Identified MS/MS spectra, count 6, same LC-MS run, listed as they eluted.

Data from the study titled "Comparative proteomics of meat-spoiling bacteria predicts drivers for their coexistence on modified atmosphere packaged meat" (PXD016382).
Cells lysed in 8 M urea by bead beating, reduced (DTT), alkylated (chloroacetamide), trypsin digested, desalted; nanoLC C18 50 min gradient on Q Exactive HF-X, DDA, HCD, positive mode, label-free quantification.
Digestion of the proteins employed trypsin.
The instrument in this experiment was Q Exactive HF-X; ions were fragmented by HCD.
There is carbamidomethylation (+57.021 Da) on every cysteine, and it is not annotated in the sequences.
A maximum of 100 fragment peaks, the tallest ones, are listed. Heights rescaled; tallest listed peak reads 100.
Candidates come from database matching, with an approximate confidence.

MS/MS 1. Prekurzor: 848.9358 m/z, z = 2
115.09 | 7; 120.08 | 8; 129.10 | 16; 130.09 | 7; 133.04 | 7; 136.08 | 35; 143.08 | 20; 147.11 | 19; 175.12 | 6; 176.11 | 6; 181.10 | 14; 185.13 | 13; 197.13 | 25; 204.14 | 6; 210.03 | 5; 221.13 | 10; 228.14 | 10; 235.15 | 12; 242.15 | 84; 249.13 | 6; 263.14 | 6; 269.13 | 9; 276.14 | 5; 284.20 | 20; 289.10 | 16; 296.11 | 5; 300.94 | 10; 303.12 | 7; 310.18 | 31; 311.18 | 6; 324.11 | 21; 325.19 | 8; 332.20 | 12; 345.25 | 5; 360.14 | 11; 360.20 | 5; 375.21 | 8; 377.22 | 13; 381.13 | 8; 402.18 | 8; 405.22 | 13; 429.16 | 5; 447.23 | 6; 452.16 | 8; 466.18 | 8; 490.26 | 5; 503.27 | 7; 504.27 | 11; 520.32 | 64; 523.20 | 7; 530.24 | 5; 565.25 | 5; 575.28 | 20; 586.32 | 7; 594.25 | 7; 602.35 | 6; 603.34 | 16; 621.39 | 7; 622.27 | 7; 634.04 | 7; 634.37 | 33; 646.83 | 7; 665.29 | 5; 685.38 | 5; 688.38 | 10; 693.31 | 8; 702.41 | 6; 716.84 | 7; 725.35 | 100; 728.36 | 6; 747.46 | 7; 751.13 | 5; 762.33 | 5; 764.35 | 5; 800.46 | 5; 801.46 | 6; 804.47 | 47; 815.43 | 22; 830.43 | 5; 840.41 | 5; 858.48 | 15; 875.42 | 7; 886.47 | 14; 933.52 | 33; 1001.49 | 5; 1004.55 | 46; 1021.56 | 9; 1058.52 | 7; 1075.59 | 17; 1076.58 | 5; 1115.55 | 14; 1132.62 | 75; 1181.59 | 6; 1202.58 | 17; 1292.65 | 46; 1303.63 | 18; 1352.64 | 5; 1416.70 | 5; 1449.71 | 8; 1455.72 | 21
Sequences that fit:
1) AAVYCGAAEGINPIYK (almost certain)
Fragment matches: 147.11: y1+ | 310.18: y2+ | 520.32: y4+ | 634.37: y5+ | 747.46: y6+ | 804.47: y7+ | 933.52: y8+ | 1004.55: y9+ | 1075.59: y10+ | 1132.62: y11+ | 1292.65: y12+ | 646.83: y12++ | 1455.72: y13+ | 728.36: y13++ | 143.08: b2+ | 242.15: b3+ | 405.22: b4+ | 565.25: b5+ | 622.27: b6+ | 693.31: b7+ | 764.35: b8+ | 129.10: y1-H2O+ | 130.09: y1-NH3+ | 115.09: a2+ | 377.22: a4+ | 840.41: parent-NH3++ | 228.14: IN internal | 235.15: VY-CO internal | 263.14: VY internal | 289.10: CGA internal | 296.11: YC-CO internal | 324.11: YC internal | 325.19: INP internal | 360.14: CGAA internal | 381.13: YCG internal | 452.16: YCGA internal | 133.04: Imm-C(cam) | 136.08: Imm-Y

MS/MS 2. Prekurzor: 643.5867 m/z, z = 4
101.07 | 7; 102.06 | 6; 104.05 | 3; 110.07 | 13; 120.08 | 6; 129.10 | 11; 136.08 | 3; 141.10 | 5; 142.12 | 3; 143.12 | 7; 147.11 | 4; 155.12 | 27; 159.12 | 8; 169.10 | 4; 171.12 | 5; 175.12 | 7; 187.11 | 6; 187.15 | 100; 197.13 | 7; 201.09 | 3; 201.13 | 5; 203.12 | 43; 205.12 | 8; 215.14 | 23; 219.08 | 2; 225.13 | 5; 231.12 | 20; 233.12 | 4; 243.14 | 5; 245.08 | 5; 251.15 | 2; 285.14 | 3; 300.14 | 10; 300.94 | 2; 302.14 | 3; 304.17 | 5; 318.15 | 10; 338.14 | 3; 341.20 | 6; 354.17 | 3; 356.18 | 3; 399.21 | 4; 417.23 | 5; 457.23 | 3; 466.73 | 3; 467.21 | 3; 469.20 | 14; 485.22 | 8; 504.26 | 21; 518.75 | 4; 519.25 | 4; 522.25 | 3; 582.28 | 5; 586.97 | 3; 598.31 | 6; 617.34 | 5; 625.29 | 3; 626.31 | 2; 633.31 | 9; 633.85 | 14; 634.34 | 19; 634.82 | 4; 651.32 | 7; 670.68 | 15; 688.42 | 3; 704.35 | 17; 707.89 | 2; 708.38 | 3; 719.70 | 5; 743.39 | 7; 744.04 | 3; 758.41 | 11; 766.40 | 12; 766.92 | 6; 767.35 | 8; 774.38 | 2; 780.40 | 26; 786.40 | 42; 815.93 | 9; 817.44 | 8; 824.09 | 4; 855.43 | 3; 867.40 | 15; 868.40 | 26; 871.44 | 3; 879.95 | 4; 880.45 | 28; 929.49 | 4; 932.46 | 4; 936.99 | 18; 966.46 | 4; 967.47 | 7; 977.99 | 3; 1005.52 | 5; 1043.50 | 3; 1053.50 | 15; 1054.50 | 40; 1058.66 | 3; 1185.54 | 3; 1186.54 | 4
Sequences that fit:
1) TIEAFHIEDTSERLPSQISGGQR (almost certain)
Fragment matches: 175.12: y1+ | 417.23: y4+ | 504.26: y5+ | 617.34: y6+ | 929.49: y9+ | 707.89: y13++ | 758.41: y14++ | 815.93: y15++ | 880.45: y16++ | 936.99: y17++ | 1005.52: y18++ | 670.68: y18+++ | 719.70: y19+++ | 743.39: y20+++ | 786.40: y21+++ | 824.09: y22+++ | 215.14: b2+ | 977.99: b17++ | 871.44: y16-H2O++ | 197.13: b2-H2O+ | 187.15: a2+ | 356.18: AFH internal | 485.22: EAFH internal | 101.07: Imm-Q | 102.06: Imm-E | 110.07: Imm-H | 120.08: Imm-F
Probable co-eluting peptide: VMSVTDFAEER/2 at m/z 642.31, with 231.12: b2+ | 304.17: y2+ | 318.15: b3+ | 651.32: y5+ | 867.40: y7+ | 966.46: y8+ | 1053.50: y9+

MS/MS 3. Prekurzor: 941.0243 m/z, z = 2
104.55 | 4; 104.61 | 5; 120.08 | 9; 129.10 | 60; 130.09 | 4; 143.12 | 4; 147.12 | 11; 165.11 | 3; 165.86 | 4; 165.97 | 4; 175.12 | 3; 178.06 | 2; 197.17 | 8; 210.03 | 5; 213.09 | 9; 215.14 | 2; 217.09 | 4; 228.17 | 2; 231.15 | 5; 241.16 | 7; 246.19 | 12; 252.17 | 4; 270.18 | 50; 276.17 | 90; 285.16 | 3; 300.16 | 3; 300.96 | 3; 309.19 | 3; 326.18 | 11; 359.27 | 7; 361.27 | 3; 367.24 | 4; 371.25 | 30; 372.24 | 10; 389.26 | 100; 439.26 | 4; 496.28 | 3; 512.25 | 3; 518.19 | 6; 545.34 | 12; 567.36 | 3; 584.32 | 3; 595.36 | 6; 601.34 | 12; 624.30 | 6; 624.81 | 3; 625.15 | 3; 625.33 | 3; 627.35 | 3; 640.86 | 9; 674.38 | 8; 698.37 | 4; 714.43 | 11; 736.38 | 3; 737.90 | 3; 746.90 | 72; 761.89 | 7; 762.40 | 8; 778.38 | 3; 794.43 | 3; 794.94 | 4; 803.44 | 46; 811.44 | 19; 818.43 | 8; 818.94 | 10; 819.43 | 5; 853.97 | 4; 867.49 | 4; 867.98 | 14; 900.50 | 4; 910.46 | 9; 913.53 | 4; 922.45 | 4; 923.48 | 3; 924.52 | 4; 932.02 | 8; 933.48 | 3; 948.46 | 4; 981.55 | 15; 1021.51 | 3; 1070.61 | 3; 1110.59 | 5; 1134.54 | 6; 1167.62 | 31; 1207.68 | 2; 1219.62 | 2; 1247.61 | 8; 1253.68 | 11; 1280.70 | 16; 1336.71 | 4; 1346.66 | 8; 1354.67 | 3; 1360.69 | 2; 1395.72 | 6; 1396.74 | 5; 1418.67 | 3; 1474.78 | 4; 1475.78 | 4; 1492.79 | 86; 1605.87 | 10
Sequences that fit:
1) FKLPDIGEGIHEGEIVK (almost certain)
Fragment matches: 147.12: y1+ | 246.19: y2+ | 359.27: y3+ | 545.34: y5+ | 674.38: y6+ | 811.44: y7+ | 924.52: y8+ | 981.55: y9+ | 1110.59: y10+ | 1167.62: y11+ | 1280.70: y12+ | 640.86: y12++ | 698.37: y13++ | 1492.79: y14+ | 746.90: y14++ | 1605.87: y15+ | 803.44: y15++ | 867.49: y16++ | 276.17: b2+ | 389.26: b3+ | 601.34: b5+ | 714.43: b6+ | 900.50: b8+ | 1070.61: b10+ | 1336.71: b12+ | 761.89: b14++ | 818.43: b15++ | 867.98: b16++ | 129.10: y1-H2O+ | 130.09: y1-NH3+ | 228.17: y2-H2O+ | 1474.78: y14-H2O+ | 737.90: y14-H2O++ | 794.43: y15-H2O++ | 371.25: b3-H2O+ | 361.27: a3+ | 932.02: parent-H2O++ | 213.09: PD internal | 300.16: IGE internal | 326.18: LPD internal | 439.26: LPDI internal | 512.25: PDIGE internal | 120.08: Imm-F | 762.40: b14++ 13C | 794.94: y15-H2O++ 13C | 818.94: b15++ 13C | 1475.78: y14-H2O+ 13C

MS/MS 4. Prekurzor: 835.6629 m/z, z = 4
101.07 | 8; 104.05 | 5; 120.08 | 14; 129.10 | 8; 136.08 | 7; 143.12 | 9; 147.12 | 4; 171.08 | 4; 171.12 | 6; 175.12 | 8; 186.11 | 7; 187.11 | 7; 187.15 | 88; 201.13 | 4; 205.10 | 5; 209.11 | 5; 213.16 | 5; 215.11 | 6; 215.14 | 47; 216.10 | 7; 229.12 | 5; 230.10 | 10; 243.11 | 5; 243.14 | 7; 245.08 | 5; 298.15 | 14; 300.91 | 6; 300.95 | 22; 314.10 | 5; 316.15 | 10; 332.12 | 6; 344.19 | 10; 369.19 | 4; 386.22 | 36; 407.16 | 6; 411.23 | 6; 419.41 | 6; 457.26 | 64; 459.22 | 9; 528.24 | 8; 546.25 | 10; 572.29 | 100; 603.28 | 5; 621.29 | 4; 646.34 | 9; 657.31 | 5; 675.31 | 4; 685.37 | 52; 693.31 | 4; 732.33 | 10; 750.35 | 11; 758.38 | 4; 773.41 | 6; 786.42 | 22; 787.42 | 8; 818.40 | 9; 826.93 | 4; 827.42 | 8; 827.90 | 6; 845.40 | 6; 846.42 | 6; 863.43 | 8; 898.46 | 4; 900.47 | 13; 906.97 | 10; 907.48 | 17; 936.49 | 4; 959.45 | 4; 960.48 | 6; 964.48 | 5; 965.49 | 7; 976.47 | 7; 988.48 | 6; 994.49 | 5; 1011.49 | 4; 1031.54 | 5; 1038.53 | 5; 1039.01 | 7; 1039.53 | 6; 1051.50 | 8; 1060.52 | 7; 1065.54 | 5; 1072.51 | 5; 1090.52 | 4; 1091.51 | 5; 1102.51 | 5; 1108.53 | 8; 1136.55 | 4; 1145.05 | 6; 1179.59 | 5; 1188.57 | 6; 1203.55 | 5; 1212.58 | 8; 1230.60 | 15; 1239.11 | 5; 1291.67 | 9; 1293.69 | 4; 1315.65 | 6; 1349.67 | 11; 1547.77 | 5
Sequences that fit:
1) TLEDSFGITSGLMTTIHAYTGDQNTLDAPNR (almost certain)
Fragment matches: 175.12: y1+ | 386.22: y3+ | 457.26: y4+ | 572.29: y5+ | 685.37: y6+ | 786.42: y7+ | 900.47: y8+ | 994.49: y18++ | 1188.57: y22++ | 1239.11: y23++ | 215.14: b2+ | 344.19: b3+ | 459.22: b4+ | 546.25: b5+ | 693.31: b6+ | 750.35: b7+ | 863.43: b8+ | 964.48: b9+ | 1051.50: b10+ | 1108.53: b11+ | 369.19: y3-NH3+ | 1011.49: y9-NH3+ | 827.90: y15-H2O++ | 1136.55: y21-NH3++ | 1179.59: y22-H2O++ | 1230.60: y23-NH3++ | 1315.65: y25-NH3++ | 528.24: b5-H2O+ | 675.31: b6-H2O+ | 732.33: b7-H2O+ | 845.40: b8-H2O+ | 1090.52: b11-H2O+ | 187.15: a2+ | 143.12: GI-CO internal | 171.12: GI internal | 201.13: LD-CO internal | 205.10: FG internal | 209.11: HA internal | 216.10: NT internal | 229.12: LD internal | 243.11: QN internal | 243.14: LE internal | 245.08: ED internal | 407.16: DSFG internal | 101.07: Imm-Q | 104.05: Imm-M | 120.08: Imm-F | 136.08: Imm-Y

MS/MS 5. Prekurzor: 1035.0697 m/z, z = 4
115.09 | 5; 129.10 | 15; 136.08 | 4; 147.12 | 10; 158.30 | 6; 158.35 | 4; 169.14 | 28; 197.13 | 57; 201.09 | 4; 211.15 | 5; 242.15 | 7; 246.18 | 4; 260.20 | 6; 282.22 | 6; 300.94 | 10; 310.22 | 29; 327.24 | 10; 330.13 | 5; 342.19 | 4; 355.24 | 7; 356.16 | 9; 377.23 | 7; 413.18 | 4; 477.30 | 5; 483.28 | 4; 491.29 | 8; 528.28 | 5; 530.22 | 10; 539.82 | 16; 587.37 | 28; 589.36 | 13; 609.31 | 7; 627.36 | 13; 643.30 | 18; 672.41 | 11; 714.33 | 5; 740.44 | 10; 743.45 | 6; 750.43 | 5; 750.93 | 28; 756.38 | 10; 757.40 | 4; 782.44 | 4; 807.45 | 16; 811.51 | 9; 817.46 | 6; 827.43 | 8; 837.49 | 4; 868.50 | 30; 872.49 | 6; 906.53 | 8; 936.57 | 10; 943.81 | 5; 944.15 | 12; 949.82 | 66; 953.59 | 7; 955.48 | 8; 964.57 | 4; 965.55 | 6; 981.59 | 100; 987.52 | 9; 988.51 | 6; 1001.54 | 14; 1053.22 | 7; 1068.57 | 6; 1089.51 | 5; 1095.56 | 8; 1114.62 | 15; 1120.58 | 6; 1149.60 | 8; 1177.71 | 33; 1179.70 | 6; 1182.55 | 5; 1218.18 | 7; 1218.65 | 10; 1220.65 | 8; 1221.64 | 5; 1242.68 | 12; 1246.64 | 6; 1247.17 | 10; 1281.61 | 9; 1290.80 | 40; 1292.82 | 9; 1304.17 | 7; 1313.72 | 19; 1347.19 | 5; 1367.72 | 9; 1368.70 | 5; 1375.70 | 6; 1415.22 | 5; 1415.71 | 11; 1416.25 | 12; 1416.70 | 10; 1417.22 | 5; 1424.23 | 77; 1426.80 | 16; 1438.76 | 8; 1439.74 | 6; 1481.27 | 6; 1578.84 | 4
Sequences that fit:
1) AKEQAVLAGIPVIPGSNGPVSDLEEVKAFANEVGYPIMVK (almost certain)
Fragment matches: 147.12: y1+ | 246.18: y2+ | 377.23: y3+ | 587.37: y5+ | 750.43: y6+ | 807.45: y7+ | 906.53: y8+ | 1220.65: y11+ | 1367.72: y12+ | 1438.76: y13+ | 1347.19: y25++ | 1375.70: y26++ | 1424.23: y27++ | 949.82: y27+++ | 987.52: y28+++ | 1578.84: y30++ | 528.28: b5+ | 627.36: b6+ | 740.44: b7+ | 868.50: b9+ | 981.59: b10+ | 491.29: b10++ | 539.82: b11++ | 1177.71: b12+ | 589.36: b12++ | 1290.80: b13+ | 129.10: y1-H2O+ | 1415.71: y27-NH3++ | 953.59: a10+ | 169.14: PV-CO internal | 197.13: PV internal | 211.15: IP internal | 242.15: LAG internal | 310.22: IPV internal | 342.19: PIM internal | 355.24: AVLA internal | 356.16: PGSN internal | 413.18: PGSNG internal | 136.08: Imm-Y

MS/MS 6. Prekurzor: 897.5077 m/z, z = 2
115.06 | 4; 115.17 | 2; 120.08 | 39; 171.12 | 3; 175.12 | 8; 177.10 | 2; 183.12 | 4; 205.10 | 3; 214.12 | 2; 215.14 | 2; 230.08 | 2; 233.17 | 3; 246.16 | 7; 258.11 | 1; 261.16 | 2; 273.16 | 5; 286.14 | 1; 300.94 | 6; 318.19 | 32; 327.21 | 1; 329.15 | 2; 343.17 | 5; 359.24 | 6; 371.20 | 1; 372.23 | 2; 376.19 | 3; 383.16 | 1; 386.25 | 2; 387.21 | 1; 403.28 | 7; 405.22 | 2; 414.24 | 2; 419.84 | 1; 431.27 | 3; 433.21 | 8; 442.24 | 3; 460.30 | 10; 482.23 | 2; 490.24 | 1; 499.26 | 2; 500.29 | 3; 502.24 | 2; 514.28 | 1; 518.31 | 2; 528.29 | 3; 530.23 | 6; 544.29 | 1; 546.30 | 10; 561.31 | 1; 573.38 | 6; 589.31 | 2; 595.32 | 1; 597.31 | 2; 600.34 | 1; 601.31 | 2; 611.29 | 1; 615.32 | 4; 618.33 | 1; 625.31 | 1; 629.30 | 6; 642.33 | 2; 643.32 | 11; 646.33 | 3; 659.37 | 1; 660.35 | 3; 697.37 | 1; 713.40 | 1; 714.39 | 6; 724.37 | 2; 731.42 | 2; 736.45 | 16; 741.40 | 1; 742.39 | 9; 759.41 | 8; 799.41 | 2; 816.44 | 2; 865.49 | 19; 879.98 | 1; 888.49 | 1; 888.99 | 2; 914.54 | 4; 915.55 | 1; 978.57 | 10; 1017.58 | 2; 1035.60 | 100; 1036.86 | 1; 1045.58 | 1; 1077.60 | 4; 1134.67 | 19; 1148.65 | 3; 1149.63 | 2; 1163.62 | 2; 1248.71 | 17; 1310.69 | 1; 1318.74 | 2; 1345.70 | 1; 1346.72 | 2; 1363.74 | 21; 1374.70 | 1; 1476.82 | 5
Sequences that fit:
1) LGFLDNVGLEYLTLAR (almost certain)
Fragment matches: 175.12: y1+ | 246.16: y2+ | 359.24: y3+ | 460.30: y4+ | 573.38: y5+ | 736.45: y6+ | 865.49: y7+ | 978.57: y8+ | 1035.60: y9+ | 518.31: y9++ | 1134.67: y10+ | 1248.71: y11+ | 1363.74: y12+ | 1476.82: y13+ | 171.12: b2+ | 318.19: b3+ | 431.27: b4+ | 546.30: b5+ | 660.35: b6+ | 759.41: b7+ | 816.44: b8+ | 1017.58: y9-H2O+ | 1346.72: y12-NH3+ | 528.29: b5-H2O+ | 642.33: b6-H2O+ | 643.32: b6-NH3+ | 741.40: b7-H2O+ | 742.39: b7-NH3+ | 799.41: b8-NH3+ | 403.28: a4+ | 731.42: a7+ | 888.99: parent-NH3++ | 177.10: GF-CO internal | 205.10: GF internal | 214.12: NV internal | 215.14: LT internal | 230.08: DN internal | 233.17: FL-CO internal | 261.16: FL internal | 329.15: DNV internal | 343.17: LDN internal | 376.19: FLD internal | 433.21: GFLD internal | 442.24: LDNV internal | 490.24: FLDN internal | 120.08: Imm-F